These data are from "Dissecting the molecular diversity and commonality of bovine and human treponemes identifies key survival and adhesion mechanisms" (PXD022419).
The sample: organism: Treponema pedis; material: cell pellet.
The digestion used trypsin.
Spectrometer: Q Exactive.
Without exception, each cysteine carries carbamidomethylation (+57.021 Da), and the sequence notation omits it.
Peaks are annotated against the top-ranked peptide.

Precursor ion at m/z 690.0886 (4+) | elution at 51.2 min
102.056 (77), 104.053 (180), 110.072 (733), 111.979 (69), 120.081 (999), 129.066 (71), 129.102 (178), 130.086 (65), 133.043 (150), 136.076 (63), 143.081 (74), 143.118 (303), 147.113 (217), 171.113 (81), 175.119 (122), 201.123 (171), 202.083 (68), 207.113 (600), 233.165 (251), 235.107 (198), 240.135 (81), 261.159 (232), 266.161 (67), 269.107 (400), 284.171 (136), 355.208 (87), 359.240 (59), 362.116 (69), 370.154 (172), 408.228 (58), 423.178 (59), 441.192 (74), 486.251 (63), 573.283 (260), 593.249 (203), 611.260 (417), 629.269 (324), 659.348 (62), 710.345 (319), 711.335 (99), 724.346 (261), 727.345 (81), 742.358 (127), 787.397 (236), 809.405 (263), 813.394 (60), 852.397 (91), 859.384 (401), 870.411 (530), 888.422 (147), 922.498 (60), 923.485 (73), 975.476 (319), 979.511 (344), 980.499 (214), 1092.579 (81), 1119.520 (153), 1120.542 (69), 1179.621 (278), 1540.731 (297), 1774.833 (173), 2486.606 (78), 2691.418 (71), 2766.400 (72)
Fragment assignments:
147.113: y1
284.171: y2
355.208: y3
486.251: y4
573.283: y5
710.345: y6
809.405: y7
922.498: y8
979.511: y9
1092.579: y10
1179.621: y11
727.345: y13^2
1540.731: y14
1774.833: y16
269.107: b2
370.154: b3
441.192: b4
629.269: b6
742.358: b7
813.394: b8
870.411: b9
129.102: y1-H2O
130.086: y1-NH3
266.161: y2-H2O
423.178: b4-H2O
611.260: b6-H2O
724.346: b7-H2O
852.397: b9-H2O
129.066: AG internal
143.118: GI-CO internal
171.113: GI internal
201.123: IS internal
202.083: SN internal
207.113: SF-CO internal
235.107: SF internal
104.053: imm. M
110.072: imm. H
120.081: imm. F
133.043: imm. C(cam)
Candidate: MHTASTIAGISFSNCSLGIVHSMAHK
Match probability: 99%
Formula: C117H189N35O36S3
Calculated monoisotopic mass: 2756.3197 Da
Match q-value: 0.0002
Measured neutral mass: 2756.325 Da
Stretches of unproven order: M1-H2, S5-T6, S11-F12, N14-C15